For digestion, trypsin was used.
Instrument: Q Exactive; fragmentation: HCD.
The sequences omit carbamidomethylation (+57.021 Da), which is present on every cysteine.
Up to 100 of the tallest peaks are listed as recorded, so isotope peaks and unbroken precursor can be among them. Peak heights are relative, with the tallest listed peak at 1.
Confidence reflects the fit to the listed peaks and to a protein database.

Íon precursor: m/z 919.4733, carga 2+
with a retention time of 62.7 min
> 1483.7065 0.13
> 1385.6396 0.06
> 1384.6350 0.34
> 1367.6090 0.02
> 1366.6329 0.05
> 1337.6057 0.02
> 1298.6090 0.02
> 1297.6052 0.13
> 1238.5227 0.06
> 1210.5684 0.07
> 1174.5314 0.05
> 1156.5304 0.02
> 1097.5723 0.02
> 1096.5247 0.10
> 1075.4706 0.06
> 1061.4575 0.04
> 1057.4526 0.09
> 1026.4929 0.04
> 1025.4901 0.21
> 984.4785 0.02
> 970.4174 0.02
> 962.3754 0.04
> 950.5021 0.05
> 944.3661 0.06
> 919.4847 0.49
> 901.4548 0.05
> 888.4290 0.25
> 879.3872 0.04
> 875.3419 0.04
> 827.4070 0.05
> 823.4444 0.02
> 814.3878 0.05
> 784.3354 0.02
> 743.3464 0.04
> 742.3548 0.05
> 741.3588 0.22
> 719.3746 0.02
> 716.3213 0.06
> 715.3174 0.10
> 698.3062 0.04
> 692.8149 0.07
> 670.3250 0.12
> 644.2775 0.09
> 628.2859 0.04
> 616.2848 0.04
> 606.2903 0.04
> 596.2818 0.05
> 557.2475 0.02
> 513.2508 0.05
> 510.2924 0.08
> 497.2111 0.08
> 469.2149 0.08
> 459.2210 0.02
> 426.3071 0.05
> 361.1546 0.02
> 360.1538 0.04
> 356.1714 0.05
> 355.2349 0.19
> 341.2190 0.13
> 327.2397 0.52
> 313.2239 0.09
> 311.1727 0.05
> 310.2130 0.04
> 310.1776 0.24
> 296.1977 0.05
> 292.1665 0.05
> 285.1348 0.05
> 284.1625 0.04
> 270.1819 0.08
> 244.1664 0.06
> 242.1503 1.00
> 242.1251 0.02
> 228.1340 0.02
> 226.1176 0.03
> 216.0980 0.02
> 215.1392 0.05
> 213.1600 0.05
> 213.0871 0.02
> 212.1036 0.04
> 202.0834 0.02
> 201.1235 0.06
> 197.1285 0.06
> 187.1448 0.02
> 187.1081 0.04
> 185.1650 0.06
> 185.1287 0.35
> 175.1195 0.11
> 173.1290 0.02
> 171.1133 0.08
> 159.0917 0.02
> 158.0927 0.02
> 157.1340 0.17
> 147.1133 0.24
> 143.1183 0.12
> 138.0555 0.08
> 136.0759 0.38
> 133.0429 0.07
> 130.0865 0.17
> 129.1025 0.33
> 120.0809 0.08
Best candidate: LAGLVSSNAHFACSLYK (90%)
PTMs: only the fixed ones | Mass error: +7.0 ppm | Intensity explained: 70% | Measured neutral mass: 1836.932 Da
Ions assigned: 147.11 (y1), 310.18 (y2), 510.29 (y4), 670.33 (y5), 741.36 (y6), 888.43 (y7), 1025.49 (y8), 513.25 (y8 2+), 1096.52 (y9), 1210.57 (y10), 1297.61 (y11), 1384.64 (y12), 692.81 (y12 2+), 1483.71 (y13), 827.41 (y15 2+), 185.13 (b2), 242.15 (b3), 355.23 (b4), 950.50 (b10), 1097.57 (b11), 129.10 (y1-H2O), 130.09 (y1-NH3), 292.17 (y2-H2O), 1366.63 (y12-H2O), 1367.61 (y12-NH3), 157.13 (a2), 327.24 (a4), 143.12 (int GL-CO), 171.11 (int GL), 173.13 (int SL-CO), 185.17 (int LV-CO), 187.11 (int VS), 201.12 (int SL), 202.08 (int SN), 213.16 (int LV), 270.18 (int GLV), 285.13 (int HF), 341.22 (int AGLV), 356.17 (int AHF), 360.15 (int SSNA), 361.15 (int CSL), 120.08 (imm(F)), 133.04 (imm(C(cam))), 136.08 (imm(Y)), 1026.49 (y8 M+1), 1298.61 (y11 M+1), 1385.64 (y12 M+1)